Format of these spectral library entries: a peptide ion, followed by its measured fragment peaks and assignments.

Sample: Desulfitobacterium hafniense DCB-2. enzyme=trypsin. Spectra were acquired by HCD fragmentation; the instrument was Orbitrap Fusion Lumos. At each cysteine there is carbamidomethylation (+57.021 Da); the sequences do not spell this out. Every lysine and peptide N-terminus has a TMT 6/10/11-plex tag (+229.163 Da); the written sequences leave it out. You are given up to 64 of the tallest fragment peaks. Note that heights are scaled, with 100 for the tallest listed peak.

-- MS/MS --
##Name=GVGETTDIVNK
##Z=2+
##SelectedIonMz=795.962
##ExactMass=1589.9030
peak_mz|INTENSITY (%)|Annotation
100.113|3.8|
107.046|2.6|
110.072|6.2|
139.091|3.0|
140.995|2.9|
170.813|2.8|
174.154|3.2|
175.157|3.8|
176.011|2.8|
176.160|5.2|
178.136|3.3|
178.252|54.8|
183.260|3.1|
185.093|4.3|
186.154|3.3|
188.160|9.2|
188.977|3.0|
190.822|3.5|
199.441|3.5|
230.171|96.0|tag ion
234.363|3.2|
247.106|3.1|
259.198|7.5|a1
264.634|4.2|
265.576|3.9|
272.384|4.2|
287.193|25.4|b1
297.296|3.7|
328.915|3.4|
358.267|23.2|a2
369.704|4.3|
376.278|29.0|y1
386.262|17.0|b2
443.283|8.5|b3
447.314|4.7|
473.294|6.1|y2-NH3
490.322|34.0|y2
544.332|15.4|a4
572.327|21.9|b4
589.391|13.0|y3
673.374|9.4|b5
702.474|29.4|y4
774.421|9.0|b6
786.959|7.4|precursor-H2O(2+)
817.508|4.5|y5
845.425|7.8|
889.450|100.0|b7
905.233|5.2|
918.552|5.5|y6
974.540|4.9|a8
1002.535|33.1|b8
1019.595|8.3|y7
1101.604|21.2|b9
1195.769|4.5|
1205.659|15.0|y9
1215.642|7.9|b10
1216.631|9.8|
1233.657|4.9|
1361.748|7.2|
1415.770|7.4|
1432.788|25.5|
1436.791|10.8|
1447.432|4.3|
1566.705|4.5|
How sure: firm

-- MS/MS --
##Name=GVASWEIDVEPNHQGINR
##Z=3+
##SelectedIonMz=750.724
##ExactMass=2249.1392
peak_mz|INTENSITY (%)|Annotation
102.055|10.1|Imm-E
110.072|19.0|Imm-H
159.092|36.7|Imm-W
175.120|13.7|y1
178.251|19.0|
187.087|4.7|
187.108|7.3|
197.129|4.4|
201.124|3.7|internal ID-CO
212.104|6.3|internal PN
229.119|9.3|internal ID
230.171|12.4|tag ion
252.110|5.1|internal NH
266.126|6.7|internal HQ
272.136|7.1|y2-NH3
274.120|4.1|internal SW
287.193|10.5|b1
289.163|6.3|y2
316.131|4.1|internal WE
340.152|5.6|
349.163|7.0|internal PNH
358.267|10.6|a2
362.697|10.2|y6(2+)
386.262|22.3|b2
419.719|4.8|y7(2+)
429.304|5.1|a3
430.231|4.0|
432.201|4.0|
457.299|35.8|b3
459.269|27.3|y4
459.733|7.2|y8-NH3(2+)
460.196|5.2|
468.246|8.4|y8(2+)
477.222|7.2|internal PNHQ
516.337|8.0|a4
523.762|4.4|y9-H2O(2+)
526.321|13.7|b4-H2O
544.332|70.8|b4
570.301|7.8|y5-NH3
587.328|24.2|y5
702.414|19.7|a5
707.359|4.7|y6-NH3
712.400|7.4|b5-H2O
724.387|21.1|y6
730.408|42.5|b5
761.371|3.8|
821.404|6.0|y7-NH3
831.459|16.3|a6
838.430|11.2|y7
859.454|91.9|b6
918.458|13.4|y8-NH3
935.483|100.0|y8
972.539|10.8|b7
1046.515|6.8|y9-H2O
1064.526|18.5|y9
1069.554|3.9|b8-H2O
1087.565|65.0|b8
1163.594|11.2|y10
1186.633|7.5|b9
1261.598|3.8|y11-NH3
1278.621|14.8|y11
1315.672|4.2|b10
1316.682|4.3|b10 iso1
1391.703|3.8|y12
How sure: firm

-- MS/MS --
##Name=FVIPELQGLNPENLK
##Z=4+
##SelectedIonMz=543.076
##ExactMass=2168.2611
peak_mz|INTENSITY (%)|Annotation
101.071|3.9|Imm-Q
143.118|4.8|internal GL-CO
168.077|2.4|
171.114|4.2|internal GL
178.251|16.6|
183.114|3.2|
186.088|6.7|internal QG
195.077|3.9|
199.108|24.3|internal PE-CO
200.140|5.4|internal LN-CO
212.104|2.8|internal NP
227.103|37.5|internal PE
228.135|4.3|internal LN
230.171|25.8|tag ion
242.151|7.2|internal LQ
282.146|4.0|
285.157|3.6|internal GLN
294.182|3.4|
299.173|10.7|internal LQG
340.188|7.3|internal IPE
341.147|10.3|internal NPE
349.245|6.8|a1
351.167|3.4|
376.277|62.5|y1
377.240|38.4|b1
395.205|6.0|
396.189|5.1|
406.249|4.7|y5-H2O(2+)
406.742|4.2|y5-NH3(2+)
413.216|4.4|internal QGLN
415.254|7.5|y5(2+)
415.296|5.4|
430.289|5.6|
448.314|12.4|a2
450.236|2.5|
468.247|6.5|internal PELQ
476.309|95.0|b2
489.362|28.2|y2
499.346|3.7|
508.241|2.7|
515.360|2.7|
525.269|4.1|internal PELQG
557.331|4.1|y8(2+)
561.398|8.8|a3
586.378|7.5|y3-NH3
589.393|100.0|b3
603.405|64.8|y3
610.358|3.1|
614.374|2.5|
714.436|5.1|y4-H2O
715.424|3.7|y4-NH3
732.447|9.6|y4
743.417|5.4|
752.395|4.4|
787.493|8.5|a5
793.478|2.8|
812.474|6.7|y5-NH3
815.488|55.2|b5
829.500|29.2|y5
928.572|12.0|b6
943.542|5.2|y6
1056.629|3.3|b7
1096.628|2.5|b8-NH3
1113.651|7.6|b8
How sure: firm